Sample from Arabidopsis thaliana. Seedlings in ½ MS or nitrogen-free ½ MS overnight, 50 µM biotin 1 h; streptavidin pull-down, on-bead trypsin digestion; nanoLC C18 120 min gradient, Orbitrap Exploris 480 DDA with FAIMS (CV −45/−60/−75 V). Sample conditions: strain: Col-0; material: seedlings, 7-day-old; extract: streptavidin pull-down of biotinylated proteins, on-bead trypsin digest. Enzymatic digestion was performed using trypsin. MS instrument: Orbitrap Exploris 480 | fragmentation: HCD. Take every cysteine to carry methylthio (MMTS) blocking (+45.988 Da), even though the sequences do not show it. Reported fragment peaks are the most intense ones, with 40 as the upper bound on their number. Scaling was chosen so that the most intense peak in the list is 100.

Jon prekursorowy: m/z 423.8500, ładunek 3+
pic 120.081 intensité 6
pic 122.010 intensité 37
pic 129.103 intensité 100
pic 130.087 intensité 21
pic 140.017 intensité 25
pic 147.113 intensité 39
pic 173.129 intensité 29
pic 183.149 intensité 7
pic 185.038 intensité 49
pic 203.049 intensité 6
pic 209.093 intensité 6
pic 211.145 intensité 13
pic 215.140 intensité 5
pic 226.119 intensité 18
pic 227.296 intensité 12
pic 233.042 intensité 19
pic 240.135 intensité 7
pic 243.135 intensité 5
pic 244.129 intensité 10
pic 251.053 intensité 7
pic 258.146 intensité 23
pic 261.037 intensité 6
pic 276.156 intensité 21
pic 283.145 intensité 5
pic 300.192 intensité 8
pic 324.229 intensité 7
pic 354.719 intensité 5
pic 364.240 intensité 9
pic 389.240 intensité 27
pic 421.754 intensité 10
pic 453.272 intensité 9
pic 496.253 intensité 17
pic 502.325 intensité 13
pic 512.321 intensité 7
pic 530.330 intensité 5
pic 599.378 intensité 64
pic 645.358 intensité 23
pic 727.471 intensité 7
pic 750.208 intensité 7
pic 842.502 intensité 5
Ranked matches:
* ECCDKPLLEK [0.99]
Modifications: only the fixed ones | Mass error: +0.7 ppm | Share of listed intensity explained: 63% | Bonds covered: 8 of 9 | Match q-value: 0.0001 | Protein: Albumin (ALB, P02769) | Position in protein: 300-309 | Protein's organism: Bos taurus | Observed mass: 1268.528 Da
Interpreted peaks:
mz,ion
129.103,y1-H2O
130.087,y1-NH3
147.113,y1
183.149,internal PL-CO
211.145,internal PL
215.140,internal LE-CO
243.135,internal LE
244.129,internal DK
251.053,a2
258.146,y2-H2O
261.037,b2-H2O
276.156,y2
300.192,y5^2+
324.229,internal PLL
364.240,y6^2+
389.240,y3
421.754,y7^2+
453.272,internal PLLE
496.253,y8^2+
502.325,y4
599.378,y5
727.471,y6
750.208,b6-H2O
842.502,y7